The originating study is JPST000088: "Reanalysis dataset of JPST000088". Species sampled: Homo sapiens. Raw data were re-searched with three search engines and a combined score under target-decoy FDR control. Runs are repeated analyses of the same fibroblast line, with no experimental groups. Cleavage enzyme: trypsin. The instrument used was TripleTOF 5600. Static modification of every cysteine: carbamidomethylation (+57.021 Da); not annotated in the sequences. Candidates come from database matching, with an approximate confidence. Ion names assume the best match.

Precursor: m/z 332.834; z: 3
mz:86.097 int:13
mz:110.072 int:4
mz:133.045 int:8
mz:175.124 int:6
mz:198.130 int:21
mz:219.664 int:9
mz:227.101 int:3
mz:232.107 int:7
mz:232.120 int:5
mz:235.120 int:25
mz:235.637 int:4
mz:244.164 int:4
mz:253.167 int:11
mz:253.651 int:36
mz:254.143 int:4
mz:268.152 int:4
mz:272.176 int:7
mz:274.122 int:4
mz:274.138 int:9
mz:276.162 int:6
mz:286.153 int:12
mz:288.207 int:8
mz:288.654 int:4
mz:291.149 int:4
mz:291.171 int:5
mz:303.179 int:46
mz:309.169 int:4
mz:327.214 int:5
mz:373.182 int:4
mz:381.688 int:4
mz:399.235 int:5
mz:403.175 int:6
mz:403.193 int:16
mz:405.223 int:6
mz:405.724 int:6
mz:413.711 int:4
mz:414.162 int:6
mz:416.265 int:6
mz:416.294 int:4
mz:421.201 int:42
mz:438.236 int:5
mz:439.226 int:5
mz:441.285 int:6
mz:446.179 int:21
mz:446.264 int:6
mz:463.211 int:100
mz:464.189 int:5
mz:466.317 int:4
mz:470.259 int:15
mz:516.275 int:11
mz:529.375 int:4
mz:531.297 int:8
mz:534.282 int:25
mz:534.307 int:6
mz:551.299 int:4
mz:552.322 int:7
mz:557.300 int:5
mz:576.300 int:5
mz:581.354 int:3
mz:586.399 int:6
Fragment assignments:
Imm-L/I 86.097
Imm-H 110.072
Imm-C(cam) 133.045
y3++ 232.107
b2 235.120
int(IC) 274.122
y2-NH3 286.153
y4++ 288.654
y2 303.179
y5-NH3++ 373.182
y5++ 381.688
b6-NH3++ 403.175
b3-H2O 403.193
b3 421.201
y3-NH3 446.179
y3 463.211
b4-H2O 516.275
b4 534.282
y4 576.300
Possible sequences:
  HPWICQR	0.95
Chemical formula: C44H65N15O10S
Intensity explained: 56%
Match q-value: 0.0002
Protein: Calcium/calmodulin-dependent protein kinase type II subunit delta (CAMK2D, Q13557)
Protein positions: 269-275
Taxon: Homo sapiens
Observed mass: 995.480 Da
Order not fixed by the main ion series: H1-P2, Q6-R7